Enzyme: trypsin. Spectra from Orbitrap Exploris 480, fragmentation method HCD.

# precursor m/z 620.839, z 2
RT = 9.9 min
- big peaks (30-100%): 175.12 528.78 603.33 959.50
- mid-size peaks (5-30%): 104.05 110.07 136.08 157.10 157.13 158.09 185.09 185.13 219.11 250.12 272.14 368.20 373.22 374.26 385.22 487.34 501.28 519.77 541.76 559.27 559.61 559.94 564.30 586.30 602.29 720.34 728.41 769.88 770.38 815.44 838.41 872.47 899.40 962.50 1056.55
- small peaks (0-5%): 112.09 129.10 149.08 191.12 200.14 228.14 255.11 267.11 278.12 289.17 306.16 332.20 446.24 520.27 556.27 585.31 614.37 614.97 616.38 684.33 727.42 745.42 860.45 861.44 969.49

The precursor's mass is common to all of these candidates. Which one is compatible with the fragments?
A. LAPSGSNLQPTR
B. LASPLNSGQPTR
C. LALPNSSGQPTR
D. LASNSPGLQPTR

LAPSGSNLQPTR, listed as A.

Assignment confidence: 0.99
Assigned peaks: R-17 immonium = 112.09, int. PS-28 = 157.10, a2 = 157.13, y1-17 = 158.09, y1 = 175.12, int. PS = 185.09, b2 = 185.13, int. NL-28 = 200.14, int. NL = 228.14, y3 = 373.22, y4 = 501.28, y10-18^2 = 519.77, y10-17^2 = 520.27, y10^2 = 528.78, int. PSGSNL = 556.27, y11^2 = 564.30, y5 = 614.37, y6 = 728.41, y7 = 815.44, y8 = 872.47, y9 = 959.50, y10 = 1056.55